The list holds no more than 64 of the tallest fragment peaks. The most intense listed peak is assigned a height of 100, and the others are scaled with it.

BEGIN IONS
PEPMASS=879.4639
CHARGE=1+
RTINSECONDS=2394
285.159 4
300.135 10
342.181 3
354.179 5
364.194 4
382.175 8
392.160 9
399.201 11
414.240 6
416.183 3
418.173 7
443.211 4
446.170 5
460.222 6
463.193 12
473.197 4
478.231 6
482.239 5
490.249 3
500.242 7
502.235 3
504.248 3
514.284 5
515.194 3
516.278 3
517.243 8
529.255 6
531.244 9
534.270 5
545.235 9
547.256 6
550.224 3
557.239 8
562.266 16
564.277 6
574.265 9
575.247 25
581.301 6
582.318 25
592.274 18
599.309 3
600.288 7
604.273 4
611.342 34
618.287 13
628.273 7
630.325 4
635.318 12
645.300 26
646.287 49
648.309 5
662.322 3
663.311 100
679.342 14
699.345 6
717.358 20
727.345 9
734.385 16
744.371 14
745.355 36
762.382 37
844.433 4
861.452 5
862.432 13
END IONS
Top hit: SLYGGNAVV, high, 99%
Elemental formula: C39H62N10O13 | Calculated mass: 878.4498 Da | Precursor mass error: +7.8 ppm | Share of listed intensity explained: 57% | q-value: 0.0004 | From protein: Renin receptor (ATP6AP2, O75787) | Species: Homo sapiens | Precursor neutral mass: 878.457 Da
Labelled peaks:
| m/z | ion |
|---|---|
| 663.31 | b7 |
| 646.29 | b7-17 |
| 762.38 | b8 |
| 745.36 | b8-17 |
| 645.30 | b7-18 |
| 575.25 | b6-17 |
| 592.27 | b6 |
| 734.39 | a8 |
| 679.34 | y7 |
| 744.37 | b8-18 |
| 862.43 | precursor-17 |
| 635.32 | a7 |
| 300.14 | internal-GGNA |
| 392.16 | internal-YGGN |
| 574.27 | b6-18 |
| 460.22 | b5-18 |
| 478.23 | b5 |
| 564.28 | a6 |
| 861.45 | precursor-18 |
| 285.16 | internal-NAV |
| 342.18 | internal-GNAV |
| 516.28 | y6 |
| 662.32 | y7-17 |

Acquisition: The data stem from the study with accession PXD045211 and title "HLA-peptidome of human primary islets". The origin of the sample is Homo sapiens. Sample conditions: material: pancreatic islets; clinical group: non-diabetic donor; treatment: none (untreated); extract: HLA class I-bound peptides (W6/32 immunoprecipitation). The peptides went into the measurement without being digested by a protease. Acquisition was done on timsTOF SCP.